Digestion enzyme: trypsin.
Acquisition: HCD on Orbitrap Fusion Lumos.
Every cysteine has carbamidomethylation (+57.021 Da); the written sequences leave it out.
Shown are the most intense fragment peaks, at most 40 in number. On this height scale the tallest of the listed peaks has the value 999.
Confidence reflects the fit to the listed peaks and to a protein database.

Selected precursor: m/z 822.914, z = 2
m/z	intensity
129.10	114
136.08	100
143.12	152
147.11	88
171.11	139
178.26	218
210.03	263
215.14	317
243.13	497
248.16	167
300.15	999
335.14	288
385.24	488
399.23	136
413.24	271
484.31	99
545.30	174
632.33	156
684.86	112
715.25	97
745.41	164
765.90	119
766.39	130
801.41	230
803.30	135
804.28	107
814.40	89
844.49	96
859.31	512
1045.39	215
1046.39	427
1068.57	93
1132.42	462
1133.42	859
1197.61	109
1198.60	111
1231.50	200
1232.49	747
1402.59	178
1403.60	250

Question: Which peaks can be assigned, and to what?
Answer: 147.11 y1, 248.16 y2, 545.30 y5, 632.33 y6, 745.41 y7, 844.49 y8, 1068.57 y10, 765.90 y14++, 335.14 b3, 1197.61 b11, 129.10 y1-H2O, 814.40 parent-NH3++, 136.08 Imm-Y, 766.39 y14++ isotope

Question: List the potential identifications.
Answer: [+43.0058]-AYGIESHVLSPAETK [good]

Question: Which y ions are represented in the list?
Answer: y1, y2, y5, y6, y7, y8, y10 and y14.

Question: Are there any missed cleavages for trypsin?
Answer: Missed sites: 0.

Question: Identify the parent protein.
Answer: Sarcosine dehydrogenase, mitochondrial (Sardh, Q99LB7), residues 175 to 189.

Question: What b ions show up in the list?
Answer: b3 and b11.